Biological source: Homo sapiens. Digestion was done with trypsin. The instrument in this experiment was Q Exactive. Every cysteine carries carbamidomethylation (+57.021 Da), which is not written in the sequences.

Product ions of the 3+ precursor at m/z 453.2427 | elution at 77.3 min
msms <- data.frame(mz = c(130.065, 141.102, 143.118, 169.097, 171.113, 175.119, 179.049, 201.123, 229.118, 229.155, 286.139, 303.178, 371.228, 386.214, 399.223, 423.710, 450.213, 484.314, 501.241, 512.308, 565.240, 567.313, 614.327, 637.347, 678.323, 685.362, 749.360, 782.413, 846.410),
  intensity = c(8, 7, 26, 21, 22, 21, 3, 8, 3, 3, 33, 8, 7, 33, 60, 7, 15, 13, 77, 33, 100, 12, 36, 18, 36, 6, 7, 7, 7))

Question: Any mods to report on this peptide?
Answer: Yes. Present: deamidation on N9 and oxidation on M10.

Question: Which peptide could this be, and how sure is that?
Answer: IGLDLPALN(+0.98)M(+15.99)QR
Match confidence: confident
Close rivals: none in contention

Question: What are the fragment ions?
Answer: 141.102 = internal-PA-CO; 143.118 = a2; 169.097 = internal-PA; 171.113 = b2; 175.119 = y1; 201.123 = internal-LD-CO; 229.118 = internal-LD; 286.139 = internal-GLD; 303.178 = y2; 371.228 = a4; 386.214 = y3-CH4SO; 399.223 = b4; 423.710 = y7++; 450.213 = y3; 484.314 = a5; 501.241 = y4-CH4SO; 512.308 = b5; 565.240 = y4; 614.327 = y5-CH4SO; 678.323 = y5; 685.362 = y6-CH4SO; 749.360 = y6; 782.413 = y7-CH4SO; 846.410 = y7

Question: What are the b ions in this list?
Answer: b2, b4 and b5.